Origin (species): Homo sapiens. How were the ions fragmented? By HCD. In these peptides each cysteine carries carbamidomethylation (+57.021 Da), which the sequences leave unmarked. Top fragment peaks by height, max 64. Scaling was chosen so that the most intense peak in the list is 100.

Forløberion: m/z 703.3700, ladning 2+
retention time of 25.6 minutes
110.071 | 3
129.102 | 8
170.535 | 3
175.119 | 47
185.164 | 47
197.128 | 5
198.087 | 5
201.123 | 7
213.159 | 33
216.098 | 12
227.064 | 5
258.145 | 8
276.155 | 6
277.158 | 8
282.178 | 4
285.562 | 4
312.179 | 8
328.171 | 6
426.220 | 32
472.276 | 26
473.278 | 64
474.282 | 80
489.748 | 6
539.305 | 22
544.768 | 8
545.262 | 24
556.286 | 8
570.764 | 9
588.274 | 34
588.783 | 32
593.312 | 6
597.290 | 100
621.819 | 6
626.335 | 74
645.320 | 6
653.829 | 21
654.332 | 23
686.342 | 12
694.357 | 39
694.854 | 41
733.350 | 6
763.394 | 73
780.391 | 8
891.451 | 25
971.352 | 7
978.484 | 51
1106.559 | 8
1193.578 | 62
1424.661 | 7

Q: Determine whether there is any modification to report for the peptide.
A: No modifications to list.

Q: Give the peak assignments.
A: 175.119 [y1]; 312.179 [y2]; 426.220 [y4]; 539.305 [y5]; 626.335 [y6]; 763.394 [y7]; 891.451 [y8]; 978.484 [y9]; 489.748 [y9^2]; 1193.578 [y11]; 597.290 [y11^2]; 653.829 [y12^2]; 213.159 [b2]; 780.391 [b7]; 544.768 [y10-H2O^2]; 545.262 [y10-NH3^2]; 588.783 [y11-NH3^2]; 645.320 [y12-NH3^2]; 282.178 [b3-H2O]; 185.164 [a2]; 694.357 [parent-H2O^2]; 694.854 [parent-NH3^2]; 198.087 [internal SQ-H2O]; 201.123 [internal LS]; 216.098 [internal SQ]; 258.145 [internal SLG]; 110.071 [immonium H]; 654.332 [y12^2+i]

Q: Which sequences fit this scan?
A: VLSQSQHSLGGHR
Est. probability: 0.99

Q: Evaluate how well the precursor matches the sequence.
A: With a calculated m/z of 703.3684, the error comes to +2.3 ppm.